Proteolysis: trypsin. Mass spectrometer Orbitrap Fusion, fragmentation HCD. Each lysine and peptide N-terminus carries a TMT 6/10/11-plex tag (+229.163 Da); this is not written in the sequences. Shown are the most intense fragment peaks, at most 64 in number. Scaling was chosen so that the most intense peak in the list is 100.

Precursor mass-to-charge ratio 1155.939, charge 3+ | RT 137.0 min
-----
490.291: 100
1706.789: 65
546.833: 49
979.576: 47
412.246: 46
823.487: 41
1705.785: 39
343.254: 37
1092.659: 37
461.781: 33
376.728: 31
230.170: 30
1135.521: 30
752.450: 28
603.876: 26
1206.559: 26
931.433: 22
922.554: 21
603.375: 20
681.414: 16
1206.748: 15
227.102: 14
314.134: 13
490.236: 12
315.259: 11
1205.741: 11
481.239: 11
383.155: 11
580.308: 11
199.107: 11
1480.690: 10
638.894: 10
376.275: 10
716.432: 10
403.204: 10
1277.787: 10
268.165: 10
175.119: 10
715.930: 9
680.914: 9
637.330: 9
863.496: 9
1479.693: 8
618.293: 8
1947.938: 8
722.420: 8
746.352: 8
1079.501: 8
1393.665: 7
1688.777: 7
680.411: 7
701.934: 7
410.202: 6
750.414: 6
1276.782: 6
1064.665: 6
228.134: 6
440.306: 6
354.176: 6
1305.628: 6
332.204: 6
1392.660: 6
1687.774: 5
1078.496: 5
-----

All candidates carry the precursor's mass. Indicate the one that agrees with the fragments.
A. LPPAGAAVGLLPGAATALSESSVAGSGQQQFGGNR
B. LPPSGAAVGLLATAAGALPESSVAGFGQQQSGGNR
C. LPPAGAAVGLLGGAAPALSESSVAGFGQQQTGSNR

The answer is LPPSGAAVGLLATAAGALPESSVAGFGQQQSGGNR, option B.

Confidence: 90%
Explained peaks: [(1706.789, "y17+ 13C"), (979.576, "b9+"), (823.487, "b7+"), (1705.785, "y17+"), (343.254, "b1+"), (1092.659, "b10+"), (230.170, "cleaved tag"), (1135.521, "y11+"), (752.450, "b6+"), (1206.559, "y12+"), (931.433, "y9+"), (922.554, "b8+"), (681.414, "b5+"), (1206.748, "b11+ 13C"), (227.102, "internal-PE"), (314.134, "internal-PES"), (490.236, "y5+"), (315.259, "a1+"), (1205.741, "b11+"), (481.239, "internal-PPSGAA"), (199.107, "internal-PE-CO"), (1480.690, "y15+ 13C"), (403.204, "y4+"), (1277.787, "b12+ 13C"), (175.119, "y1+"), (1479.693, "y15+"), (618.293, "y6+"), (746.352, "y7+"), (1393.665, "y14+ 13C"), (1688.777, "y17-H2O+ 13C"), (410.202, "internal-PPSGA"), (1276.782, "b12+"), (1064.665, "a10+"), (228.134, "internal-AVG"), (440.306, "b2+"), (1305.628, "y13+"), (1392.660, "y14+"), (1687.774, "y17-H2O+"), (1078.496, "y10+")]